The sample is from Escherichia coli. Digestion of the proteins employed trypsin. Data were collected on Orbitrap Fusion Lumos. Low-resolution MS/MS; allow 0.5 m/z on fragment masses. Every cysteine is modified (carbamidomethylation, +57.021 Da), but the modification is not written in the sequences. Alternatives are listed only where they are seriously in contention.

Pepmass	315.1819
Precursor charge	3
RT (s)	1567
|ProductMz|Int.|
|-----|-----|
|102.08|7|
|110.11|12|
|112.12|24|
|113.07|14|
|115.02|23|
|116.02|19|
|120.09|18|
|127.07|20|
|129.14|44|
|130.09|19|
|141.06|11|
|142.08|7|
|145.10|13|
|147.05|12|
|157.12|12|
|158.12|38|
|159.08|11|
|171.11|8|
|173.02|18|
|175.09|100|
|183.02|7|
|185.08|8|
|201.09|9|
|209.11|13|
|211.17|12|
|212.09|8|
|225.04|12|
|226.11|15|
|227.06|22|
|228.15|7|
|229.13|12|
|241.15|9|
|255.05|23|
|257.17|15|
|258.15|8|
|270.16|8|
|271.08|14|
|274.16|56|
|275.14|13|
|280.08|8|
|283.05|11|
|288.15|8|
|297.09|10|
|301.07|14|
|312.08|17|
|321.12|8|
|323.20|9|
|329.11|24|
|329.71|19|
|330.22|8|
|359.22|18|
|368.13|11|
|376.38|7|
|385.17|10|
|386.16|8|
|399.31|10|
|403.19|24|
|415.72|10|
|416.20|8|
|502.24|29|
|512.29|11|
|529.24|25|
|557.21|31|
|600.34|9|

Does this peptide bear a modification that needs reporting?
Modifications to report: none.

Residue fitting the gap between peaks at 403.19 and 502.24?
The step is 99.05; valine (V) has residue mass 99.07 and matches it.

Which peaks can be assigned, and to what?
175.09 [y(1)], 274.16 [y(2)], 403.19 [y(3)], 502.24 [y(4)], 329.71 [y(5) 2+], 415.72 [y(7) 2+], 171.11 [b(2)], 158.12 [y(1)-NH3], 376.38 [b(7)-H2O 2+], 385.17 [b(7) 2+ or y(3)-H2O]

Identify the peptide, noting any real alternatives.
#1 LGDRVEVR: strong, 90%
#2 DINGQLKR: very weak, 5%
The fragments do not clearly separate these candidates.

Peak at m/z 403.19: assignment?
Ion: y(3). m/z: 403.19. Corresponds to the last 3 residues (EVR), charge 1+.

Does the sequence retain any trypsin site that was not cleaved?
The sequence shows 1: after R4.

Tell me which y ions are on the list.
y1, y2, y3, y4, y5 and y7.

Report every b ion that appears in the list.
b2.